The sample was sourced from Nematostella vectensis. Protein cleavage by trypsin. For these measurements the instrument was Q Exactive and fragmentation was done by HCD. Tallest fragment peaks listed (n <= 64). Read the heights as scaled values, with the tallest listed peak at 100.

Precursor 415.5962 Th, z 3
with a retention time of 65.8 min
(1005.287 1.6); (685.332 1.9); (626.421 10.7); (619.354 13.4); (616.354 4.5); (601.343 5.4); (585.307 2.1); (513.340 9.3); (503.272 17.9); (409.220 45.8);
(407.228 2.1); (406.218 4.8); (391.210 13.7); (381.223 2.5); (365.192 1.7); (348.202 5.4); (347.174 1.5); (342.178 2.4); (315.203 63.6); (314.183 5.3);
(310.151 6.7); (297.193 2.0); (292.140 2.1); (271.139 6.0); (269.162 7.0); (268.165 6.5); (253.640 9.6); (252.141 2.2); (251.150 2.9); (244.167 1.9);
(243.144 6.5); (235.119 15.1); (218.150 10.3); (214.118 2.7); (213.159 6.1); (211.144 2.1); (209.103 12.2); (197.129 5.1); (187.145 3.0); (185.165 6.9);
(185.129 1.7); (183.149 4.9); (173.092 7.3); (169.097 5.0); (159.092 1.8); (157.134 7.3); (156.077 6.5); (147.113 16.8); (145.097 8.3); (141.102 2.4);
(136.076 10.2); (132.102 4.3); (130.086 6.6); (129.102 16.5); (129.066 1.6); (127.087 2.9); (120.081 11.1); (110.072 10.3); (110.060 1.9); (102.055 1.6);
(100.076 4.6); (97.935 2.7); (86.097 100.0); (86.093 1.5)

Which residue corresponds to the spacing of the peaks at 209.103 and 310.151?
With a residue mass of 101.048, threonine (T) matches the gap of 101.048.

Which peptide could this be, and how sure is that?
#1 HATVPIIVVPAK, confident

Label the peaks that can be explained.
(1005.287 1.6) ?; (685.332 1.9) ?; (626.421 10.7) y6; (619.354 13.4) b6; (616.354 4.5) ?; (601.343 5.4) b6-H2O; (585.307 2.1) ?; (513.340 9.3) y5; (503.272 17.9) ?; (409.220 45.8) b4;
(407.228 2.1) ?; (406.218 4.8) ?; (391.210 13.7) b4-H2O; (381.223 2.5) a4; (365.192 1.7) ?; (348.202 5.4) ?; (347.174 1.5) ?; (342.178 2.4) ?; (315.203 63.6) y3; (314.183 5.3) ?;
(310.151 6.7) b3; (297.193 2.0) y3-H2O; (292.140 2.1) b3-H2O; (271.139 6.0) ?; (269.162 7.0) ?; (268.165 6.5) internal VPA; (253.640 9.6) b5^2; (252.141 2.2) ?; (251.150 2.9) ?; (244.167 1.9) ?;
(243.144 6.5) ?; (235.119 15.1) ?; (218.150 10.3) y2; (214.118 2.7) ?; (213.159 6.1) internal IV; (211.144 2.1) internal PI; (209.103 12.2) b2; (197.129 5.1) internal VP; (187.145 3.0) ?; (185.165 6.9) internal IV-CO;
(185.129 1.7) ?; (183.149 4.9) internal PI-CO; (173.092 7.3) internal AT; (169.097 5.0) internal PA; (159.092 1.8) ?; (157.134 7.3) ?; (156.077 6.5) ?; (147.113 16.8) y1; (145.097 8.3) internal AT-CO; (141.102 2.4) internal PA-CO;
(136.076 10.2) ?; (132.102 4.3) ?; (130.086 6.6) y1-NH3; (129.102 16.5) y1-H2O; (129.066 1.6) ?; (127.087 2.9) ?; (120.081 11.1) ?; (110.072 10.3) immonium H; (110.060 1.9) ?; (102.055 1.6) ?;
(100.076 4.6) ?; (97.935 2.7) ?; (86.097 100.0) immonium L/I; (86.093 1.5) ?

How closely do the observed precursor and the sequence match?
From the calculated m/z, 415.5957, an error of +1.2 ppm follows.